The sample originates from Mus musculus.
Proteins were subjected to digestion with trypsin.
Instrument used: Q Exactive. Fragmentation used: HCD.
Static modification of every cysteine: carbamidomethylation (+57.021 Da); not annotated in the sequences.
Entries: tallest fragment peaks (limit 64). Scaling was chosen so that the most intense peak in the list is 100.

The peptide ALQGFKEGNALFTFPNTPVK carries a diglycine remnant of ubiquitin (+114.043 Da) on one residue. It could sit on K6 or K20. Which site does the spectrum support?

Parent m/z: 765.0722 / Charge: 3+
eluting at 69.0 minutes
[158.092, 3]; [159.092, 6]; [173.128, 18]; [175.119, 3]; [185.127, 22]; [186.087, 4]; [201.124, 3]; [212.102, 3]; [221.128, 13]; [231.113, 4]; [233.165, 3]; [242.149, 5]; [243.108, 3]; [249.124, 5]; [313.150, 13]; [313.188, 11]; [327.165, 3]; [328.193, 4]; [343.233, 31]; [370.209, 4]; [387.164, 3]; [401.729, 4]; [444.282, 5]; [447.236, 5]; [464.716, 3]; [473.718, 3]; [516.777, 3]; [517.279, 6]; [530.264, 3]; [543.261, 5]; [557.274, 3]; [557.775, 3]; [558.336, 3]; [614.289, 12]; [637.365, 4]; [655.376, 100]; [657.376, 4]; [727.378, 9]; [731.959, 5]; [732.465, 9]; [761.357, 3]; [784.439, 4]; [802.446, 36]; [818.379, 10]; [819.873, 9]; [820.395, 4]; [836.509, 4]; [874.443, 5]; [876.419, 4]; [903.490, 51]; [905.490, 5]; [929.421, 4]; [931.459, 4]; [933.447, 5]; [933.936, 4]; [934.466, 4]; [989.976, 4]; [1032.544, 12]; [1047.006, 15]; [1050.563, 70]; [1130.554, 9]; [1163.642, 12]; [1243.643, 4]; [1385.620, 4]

What is seen for y6 at 655.376, y8 at 903.490 and y9 at 1050.563 fits K6 and does not fit K20. So it is K6: ALQGFK[+114.0429]EGNALFTFPNTPVK.

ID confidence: 0.99
Peak assignments: 343.233: y3; 444.282: y4; 655.376: y6; 328.193: y6++; 802.446: y7; 401.729: y7++; 903.490: y8; 1050.563: y9; 1163.642: y10; 185.127: b2; 313.188: b3; 370.209: b4; 517.279: b5; 530.264: b9++; 1130.554: b10; 1243.643: b11; 637.365: y6-H2O; 784.439: y7-H2O; 1032.544: y9-H2O; 516.777: y9-H2O++; 557.274: b10-NH3++; 158.092: internal-QG-CO; 186.087: internal-QG; 212.102: internal-PN; 221.128: internal-FT-CO; 231.113: internal-FT-H2O; 242.149: internal-LQ; 243.108: internal-GNA; 249.124: internal-FT; 313.150: internal-PNT; 447.236: internal-GFK[+114.0429]; 557.775: b10-NH3++ 13C